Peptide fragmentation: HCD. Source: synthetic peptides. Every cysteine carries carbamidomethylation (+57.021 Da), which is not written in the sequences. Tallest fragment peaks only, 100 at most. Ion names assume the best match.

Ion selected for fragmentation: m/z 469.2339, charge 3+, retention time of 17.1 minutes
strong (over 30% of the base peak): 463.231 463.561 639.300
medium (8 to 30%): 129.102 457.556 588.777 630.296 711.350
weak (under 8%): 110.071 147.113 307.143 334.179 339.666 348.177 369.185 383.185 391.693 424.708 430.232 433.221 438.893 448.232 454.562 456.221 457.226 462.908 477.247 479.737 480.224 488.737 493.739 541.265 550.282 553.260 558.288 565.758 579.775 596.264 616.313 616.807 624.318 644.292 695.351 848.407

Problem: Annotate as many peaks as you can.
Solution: y1 +K 147.113, y2 +C 307.143, y4 +GI 477.247, y5 +F 624.318, y6 +S 711.350, y7 +H 848.407, y7²⁺ 424.708, y8²⁺ +Q 488.737, y9²⁺ +E 553.260, y10²⁺ +A 588.777, y11²⁺ +T 639.300, b4 430.232, b5 +Q 558.288, b6 +H 695.351, b6²⁺ 348.177, b7²⁺ +S 391.693, b9²⁺ +FG 493.739, b10²⁺ +I 550.282, b11²⁺ +C 630.296, y1-H2O 129.102, y8-H2O²⁺ 479.737, y8-NH3²⁺ 480.224, y10-H2O²⁺ 579.775, b5-NH3 541.265, b6-NH3²⁺ 339.666, b8-H2O²⁺ 456.221, p-H2O³⁺ 463.231, p-NH3³⁺ 463.561, immonium H 110.071

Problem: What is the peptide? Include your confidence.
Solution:
1. KTAEQHSFGICK | firm